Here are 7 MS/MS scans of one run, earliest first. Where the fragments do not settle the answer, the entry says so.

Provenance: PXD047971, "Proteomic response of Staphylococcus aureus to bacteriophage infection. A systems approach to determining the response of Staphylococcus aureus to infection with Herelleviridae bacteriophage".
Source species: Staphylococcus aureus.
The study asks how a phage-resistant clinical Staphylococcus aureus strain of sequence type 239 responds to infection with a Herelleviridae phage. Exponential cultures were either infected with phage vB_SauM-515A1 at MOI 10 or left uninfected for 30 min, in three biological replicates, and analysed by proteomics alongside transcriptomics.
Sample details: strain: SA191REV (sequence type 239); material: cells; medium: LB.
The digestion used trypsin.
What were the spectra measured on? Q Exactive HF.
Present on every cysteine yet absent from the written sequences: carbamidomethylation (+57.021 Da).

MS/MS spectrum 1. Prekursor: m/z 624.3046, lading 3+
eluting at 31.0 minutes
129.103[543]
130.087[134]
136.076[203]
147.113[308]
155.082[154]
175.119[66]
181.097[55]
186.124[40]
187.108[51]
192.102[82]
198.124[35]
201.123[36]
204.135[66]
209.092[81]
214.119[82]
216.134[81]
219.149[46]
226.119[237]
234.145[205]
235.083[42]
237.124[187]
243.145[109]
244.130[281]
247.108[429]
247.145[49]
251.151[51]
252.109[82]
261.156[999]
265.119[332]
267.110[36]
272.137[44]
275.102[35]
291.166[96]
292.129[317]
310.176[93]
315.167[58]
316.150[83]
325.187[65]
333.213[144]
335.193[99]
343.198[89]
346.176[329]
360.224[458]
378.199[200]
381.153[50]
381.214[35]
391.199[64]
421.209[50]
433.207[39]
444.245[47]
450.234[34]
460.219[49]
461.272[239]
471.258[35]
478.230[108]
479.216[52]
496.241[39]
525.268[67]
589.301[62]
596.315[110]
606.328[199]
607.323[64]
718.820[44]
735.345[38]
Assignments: y1 147.11 | y2 234.15 | y3 335.19 | b2 155.08 | b7 735.35 | b9^2 460.22 | b13^2 718.82 | y1-H2O 129.10 | y1-NH3 130.09 | y2-H2O 216.13
Top candidate: GPVNHETPSHENHVTSK at M+1 [medium, 80%]

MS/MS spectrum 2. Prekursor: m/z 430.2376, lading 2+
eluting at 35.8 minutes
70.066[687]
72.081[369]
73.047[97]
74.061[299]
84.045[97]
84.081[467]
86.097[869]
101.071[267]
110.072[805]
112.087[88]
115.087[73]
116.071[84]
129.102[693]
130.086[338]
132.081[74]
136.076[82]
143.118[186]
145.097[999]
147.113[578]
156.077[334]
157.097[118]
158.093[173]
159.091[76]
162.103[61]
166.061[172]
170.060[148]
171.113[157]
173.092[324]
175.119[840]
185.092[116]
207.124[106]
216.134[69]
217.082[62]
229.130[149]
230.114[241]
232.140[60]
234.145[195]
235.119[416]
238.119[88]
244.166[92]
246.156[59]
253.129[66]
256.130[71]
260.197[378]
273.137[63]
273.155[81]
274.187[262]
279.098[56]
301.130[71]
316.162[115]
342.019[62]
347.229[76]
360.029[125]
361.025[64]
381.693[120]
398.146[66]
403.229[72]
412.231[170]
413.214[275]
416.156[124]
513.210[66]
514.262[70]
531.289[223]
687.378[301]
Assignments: y1 175.12 | y2 274.19 | y3 403.23 | y4 531.29 | y6 687.38 | b2 173.09 | b3 230.11 | y1-NH3 158.09 | y4-NH3 514.26 | a1 74.06 | a2 145.10 | immonium V 72.08 | immonium E-H2O 84.05 | immonium Q 101.07 | immonium R-NH3 112.09
Top candidate: TAGVQEVR [high, 99%]

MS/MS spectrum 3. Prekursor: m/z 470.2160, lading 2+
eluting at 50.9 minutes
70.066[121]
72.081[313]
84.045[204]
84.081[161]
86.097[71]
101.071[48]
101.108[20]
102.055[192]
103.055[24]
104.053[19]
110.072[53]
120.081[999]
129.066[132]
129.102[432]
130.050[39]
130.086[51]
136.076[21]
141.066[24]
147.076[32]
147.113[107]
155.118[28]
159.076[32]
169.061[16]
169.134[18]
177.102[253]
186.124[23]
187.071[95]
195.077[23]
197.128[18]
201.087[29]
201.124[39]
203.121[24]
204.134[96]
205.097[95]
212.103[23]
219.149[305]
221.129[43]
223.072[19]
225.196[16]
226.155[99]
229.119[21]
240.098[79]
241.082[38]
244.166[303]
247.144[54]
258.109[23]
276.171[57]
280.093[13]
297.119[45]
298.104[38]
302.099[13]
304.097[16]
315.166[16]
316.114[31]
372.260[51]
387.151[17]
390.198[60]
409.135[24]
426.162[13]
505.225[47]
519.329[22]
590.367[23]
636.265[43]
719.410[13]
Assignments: y1 147.11 | y2 204.13 | y4 390.20 | y5 505.23 | y6 636.27 | b2 205.10 | y1-H2O 129.10 | y1-NH3 130.09 | y2-H2O 186.12 | y3-H2O 315.17 | a2 177.10 | a3 276.17 | int(DGE) 302.10 | int(MDG) 304.10 | immonium V 72.08 | immonium E-H2O 84.05 | immonium K-NH3 84.08 | immonium K 101.11 | immonium E 102.06 | immonium M 104.05 | immonium F 120.08
Top candidate: GFVMDGEGK [fairly high, 95%]

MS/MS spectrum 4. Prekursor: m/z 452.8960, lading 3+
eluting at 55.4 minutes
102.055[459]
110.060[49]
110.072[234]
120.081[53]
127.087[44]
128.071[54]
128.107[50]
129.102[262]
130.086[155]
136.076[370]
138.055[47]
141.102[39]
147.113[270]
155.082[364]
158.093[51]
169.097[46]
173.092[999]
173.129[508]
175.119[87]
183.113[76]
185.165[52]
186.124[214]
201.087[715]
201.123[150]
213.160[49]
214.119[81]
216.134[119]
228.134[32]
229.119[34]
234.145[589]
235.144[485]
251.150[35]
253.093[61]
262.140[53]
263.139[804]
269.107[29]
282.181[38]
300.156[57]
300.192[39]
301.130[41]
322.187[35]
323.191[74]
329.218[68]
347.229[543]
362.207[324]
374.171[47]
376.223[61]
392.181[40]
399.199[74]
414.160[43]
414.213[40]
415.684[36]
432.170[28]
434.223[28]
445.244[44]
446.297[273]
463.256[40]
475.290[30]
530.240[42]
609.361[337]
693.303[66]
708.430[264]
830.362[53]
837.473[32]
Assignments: y1 147.11 | y2 262.14 | y3 399.20 | y4 530.24 | y5 693.30 | y6 830.36 | y6^2 415.68 | b2 201.12 | y1-H2O 129.10 | y1-NH3 130.09 | b2-H2O 183.11 | a2 173.13 | immonium H 110.07 | immonium Y 136.08
Top candidate: SLNVIHYMHDK [fairly high, 95%]

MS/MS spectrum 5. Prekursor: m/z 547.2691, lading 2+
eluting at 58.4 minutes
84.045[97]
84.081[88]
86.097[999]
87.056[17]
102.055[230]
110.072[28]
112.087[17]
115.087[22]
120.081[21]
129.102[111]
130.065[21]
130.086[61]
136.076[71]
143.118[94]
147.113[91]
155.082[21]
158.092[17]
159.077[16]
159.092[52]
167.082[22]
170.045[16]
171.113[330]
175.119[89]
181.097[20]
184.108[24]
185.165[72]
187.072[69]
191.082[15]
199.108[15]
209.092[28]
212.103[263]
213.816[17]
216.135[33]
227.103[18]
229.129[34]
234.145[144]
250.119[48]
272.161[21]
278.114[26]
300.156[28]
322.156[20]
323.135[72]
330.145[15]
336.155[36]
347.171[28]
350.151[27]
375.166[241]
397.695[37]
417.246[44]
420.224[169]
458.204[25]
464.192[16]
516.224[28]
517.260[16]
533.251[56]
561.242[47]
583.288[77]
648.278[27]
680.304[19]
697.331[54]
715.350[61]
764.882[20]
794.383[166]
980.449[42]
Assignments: y1 147.11 | y2 234.15 | y3 420.22 | y4 583.29 | y5 697.33 | y6 794.38 | y6^2 397.70 | y8 980.45 | b2 171.11 | b3 300.16 | y1-H2O 129.10 | y1-NH3 130.09 | y2-H2O 216.14 | y5-NH3 680.30 | a2 143.12 | a3 272.16 | int(GE-CO) 159.08 | int(PN-CO) 184.11 | int(GE) 187.07 | int(EP-CO) 199.11 | int(EP-H2O) 209.09 | int(PN) 212.10 | int(EP) 227.10 | int(NY-CO) 250.12 | int(NY) 278.11 | int(YW-CO) 322.16 | int(YW) 350.15 | int(PNY) 375.17 | int(NYW) 464.19 | int(PNYW) 561.24 | int(PNYWS) 648.28 | immonium E-H2O 84.05 | immonium K-NH3 84.08 | immonium L/I 86.10 | immonium N 87.06 | immonium E 102.06 | immonium Y 136.08 | immonium W 159.09
Top candidate: IGEPNYWSK [high, 99%]

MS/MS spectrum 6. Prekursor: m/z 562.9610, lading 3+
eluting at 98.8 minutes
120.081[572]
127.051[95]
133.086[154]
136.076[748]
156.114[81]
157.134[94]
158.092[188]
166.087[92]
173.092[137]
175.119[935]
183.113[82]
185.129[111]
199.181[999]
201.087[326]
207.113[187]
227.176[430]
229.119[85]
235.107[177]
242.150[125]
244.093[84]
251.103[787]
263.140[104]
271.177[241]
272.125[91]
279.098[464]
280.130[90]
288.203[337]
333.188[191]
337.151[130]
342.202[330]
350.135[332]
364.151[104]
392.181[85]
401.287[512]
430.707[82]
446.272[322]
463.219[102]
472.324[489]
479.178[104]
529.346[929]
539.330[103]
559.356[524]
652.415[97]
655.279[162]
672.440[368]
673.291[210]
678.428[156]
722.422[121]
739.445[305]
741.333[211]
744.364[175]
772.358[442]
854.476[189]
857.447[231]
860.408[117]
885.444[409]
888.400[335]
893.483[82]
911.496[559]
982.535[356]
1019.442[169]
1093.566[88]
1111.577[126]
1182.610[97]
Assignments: y1 175.12 | y2 288.20 | y3 401.29 | y4 472.32 | y5 529.35 | y7 739.45 | y8 854.48 | y9 911.50 | y10 982.54 | y11 1111.58 | y12 1182.61 | b2 227.18 | b3 342.20 | y1-NH3 158.09 | y2-NH3 271.18 | y7-NH3 722.42 | y9-H2O 893.48 | y11-H2O 1093.57 | a2 199.18 | int(AL-CO) 157.13 | int(AE-CO) 173.09 | int(AL) 185.13 | int(AE) 201.09 | int(YA-CO) 207.11 | int(LD) 229.12 | int(YA) 235.11 | int(IGA) 242.15 | int(AGD) 244.09 | int(DY-CO) 251.10 | int(AEA) 272.13 | int(DY) 279.10 | int(DYA) 350.14 | int(YAE) 364.15 | int(LDY) 392.18 | int(LDYA) 463.22 | int(DYAE) 479.18 | immonium Y 136.08
Top candidate: LLDYAEAGDN[Ammonia-loss]IGALLR [medium, 75%]

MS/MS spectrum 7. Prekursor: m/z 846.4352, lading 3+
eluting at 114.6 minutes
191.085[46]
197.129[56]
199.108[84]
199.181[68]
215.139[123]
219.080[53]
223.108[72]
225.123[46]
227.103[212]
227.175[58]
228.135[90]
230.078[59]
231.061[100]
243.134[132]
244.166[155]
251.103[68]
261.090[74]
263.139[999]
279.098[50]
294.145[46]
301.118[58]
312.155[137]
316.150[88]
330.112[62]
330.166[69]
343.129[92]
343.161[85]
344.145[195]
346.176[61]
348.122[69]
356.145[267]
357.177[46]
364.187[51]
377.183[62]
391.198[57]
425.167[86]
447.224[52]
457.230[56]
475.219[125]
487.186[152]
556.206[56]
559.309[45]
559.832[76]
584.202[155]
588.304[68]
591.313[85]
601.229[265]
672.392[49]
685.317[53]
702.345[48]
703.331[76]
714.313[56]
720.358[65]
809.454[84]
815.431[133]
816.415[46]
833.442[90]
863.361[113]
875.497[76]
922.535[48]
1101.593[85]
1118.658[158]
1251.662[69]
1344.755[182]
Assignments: y2 244.17 | y5 559.31 | y6 672.39 | y7 809.45 | y8 922.54 | y10 1118.66 | y10^2 559.83 | y12 1344.76 | b2 231.06 | b3 344.15 | b4 457.23 | a3 316.15
Top candidate: N[Deamidated]DIILESMEFPEPVIHLSVEPK [fairly high, 85%]